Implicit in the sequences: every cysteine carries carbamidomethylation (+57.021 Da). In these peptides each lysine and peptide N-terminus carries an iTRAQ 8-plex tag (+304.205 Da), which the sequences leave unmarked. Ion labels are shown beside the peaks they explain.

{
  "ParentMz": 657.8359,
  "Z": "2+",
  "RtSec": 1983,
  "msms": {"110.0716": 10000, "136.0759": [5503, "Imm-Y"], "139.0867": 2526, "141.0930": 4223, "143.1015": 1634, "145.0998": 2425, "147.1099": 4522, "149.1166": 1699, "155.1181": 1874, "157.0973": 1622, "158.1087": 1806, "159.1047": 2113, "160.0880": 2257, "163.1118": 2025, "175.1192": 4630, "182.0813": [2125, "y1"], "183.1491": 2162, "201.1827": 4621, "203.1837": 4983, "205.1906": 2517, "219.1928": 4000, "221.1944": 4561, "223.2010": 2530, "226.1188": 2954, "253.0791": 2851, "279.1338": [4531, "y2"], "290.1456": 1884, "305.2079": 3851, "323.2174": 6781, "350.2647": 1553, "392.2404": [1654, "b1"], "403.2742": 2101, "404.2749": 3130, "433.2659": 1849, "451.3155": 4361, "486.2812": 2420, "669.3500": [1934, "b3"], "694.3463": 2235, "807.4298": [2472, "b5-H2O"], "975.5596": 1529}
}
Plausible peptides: {"SYNVGPNPY": "40%", "anything else": "60%"}

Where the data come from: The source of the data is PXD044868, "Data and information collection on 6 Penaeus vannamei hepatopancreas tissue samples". The specimen is from Penaeus vannamei. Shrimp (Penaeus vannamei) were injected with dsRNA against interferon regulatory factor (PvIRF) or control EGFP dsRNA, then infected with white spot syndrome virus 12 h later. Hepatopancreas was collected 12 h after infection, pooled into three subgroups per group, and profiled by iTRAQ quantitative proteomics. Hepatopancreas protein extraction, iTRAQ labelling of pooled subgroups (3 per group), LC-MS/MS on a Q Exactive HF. The sample: material: hepatopancreas; treatment: white spot syndrome virus infection; time: 12 h post infection. Digestion protease: trypsin. Instrument used: Q Exactive HF.